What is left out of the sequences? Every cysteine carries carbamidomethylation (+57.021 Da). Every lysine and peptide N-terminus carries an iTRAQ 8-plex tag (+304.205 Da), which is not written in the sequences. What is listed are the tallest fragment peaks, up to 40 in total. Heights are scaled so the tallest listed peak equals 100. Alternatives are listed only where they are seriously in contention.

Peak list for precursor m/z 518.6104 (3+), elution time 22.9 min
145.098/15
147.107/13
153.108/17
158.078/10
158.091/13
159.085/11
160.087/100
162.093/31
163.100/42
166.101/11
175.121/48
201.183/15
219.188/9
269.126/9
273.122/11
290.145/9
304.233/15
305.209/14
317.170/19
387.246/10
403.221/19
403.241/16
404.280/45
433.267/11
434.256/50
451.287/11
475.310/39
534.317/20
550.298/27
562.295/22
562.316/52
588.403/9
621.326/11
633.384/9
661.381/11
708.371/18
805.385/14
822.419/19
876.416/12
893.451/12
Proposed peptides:
  EQVANSAFVER - 0.99
Modifications: only the fixed ones | Error: -3.8 ppm | From protein: Heat shock protein HSP 90-beta (Hsp90ab1, P11499)
Labelled peaks: b2 = 562.316; b1 = 434.256; y1 = 175.121; y4 = 550.298; a2 = 534.317; y7 = 822.419; y6 = 708.371; y7-NH3 = 805.385; y1-NH3 = 158.091; y8 = 893.451; y8-NH3 = 876.416; internal-ANS = 273.122; b3 = 661.381; y5 = 621.326; a3 = 633.384

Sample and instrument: Source species: Mus musculus. Sample details: material: cultured fibroblast cells; time: 24 h treatment; medium: DMEM with 10% fetal bovine serum; mixed in run: normal NIH-3T3 and Ras-transformed NIH-3T3 cells treated with vehicle (DMSO), geldanamycin, PU-H71 or pochoxime A. Digestion of the proteins employed trypsin. Instrument used: TripleTOF 5600.